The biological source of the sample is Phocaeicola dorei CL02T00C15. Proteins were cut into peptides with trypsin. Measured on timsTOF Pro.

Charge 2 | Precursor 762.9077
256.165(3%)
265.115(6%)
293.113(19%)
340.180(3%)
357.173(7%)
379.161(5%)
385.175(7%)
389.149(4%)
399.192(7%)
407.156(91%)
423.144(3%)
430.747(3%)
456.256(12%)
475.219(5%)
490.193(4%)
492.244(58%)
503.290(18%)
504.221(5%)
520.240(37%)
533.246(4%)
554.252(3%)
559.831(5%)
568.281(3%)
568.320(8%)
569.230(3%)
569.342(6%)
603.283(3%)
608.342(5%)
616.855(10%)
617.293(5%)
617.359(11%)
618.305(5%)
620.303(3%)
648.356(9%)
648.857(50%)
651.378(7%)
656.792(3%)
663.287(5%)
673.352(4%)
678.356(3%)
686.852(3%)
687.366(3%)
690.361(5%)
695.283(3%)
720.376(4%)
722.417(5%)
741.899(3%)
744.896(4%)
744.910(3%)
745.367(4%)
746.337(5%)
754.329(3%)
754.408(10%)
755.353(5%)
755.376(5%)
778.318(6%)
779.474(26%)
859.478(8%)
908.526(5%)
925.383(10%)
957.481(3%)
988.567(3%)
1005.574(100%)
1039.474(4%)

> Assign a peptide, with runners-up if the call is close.
YENLPEPILTAHK
ID confidence: very high

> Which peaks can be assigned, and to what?
265.115 (a2) | 293.113 (b2) | 379.161 (a3) | 389.149 (b3-H2O) | 407.156 (b3) | 456.256 (y4) | 492.244 (a4) | 503.290 (y9++) | 520.240 (b4) | 559.831 (y10++) | 569.342 (y5) | 608.342 (y11-NH3++) | 616.855 (y11++) | 617.293 (b5) | 617.359 (y11++ 13C) | 746.337 (b6) | 779.474 (y7) | 908.526 (y8) | 1005.574 (y9)

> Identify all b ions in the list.
b2, b3, b4, b5 and b6.

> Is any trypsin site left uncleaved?
None were missed.

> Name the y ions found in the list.
y4, y5, y7, y8, y9, y10 and y11.

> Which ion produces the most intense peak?
The ion at m/z 1005.574 is y9, corresponding to the last 9 residues (PEPILTAHK), charge 1+.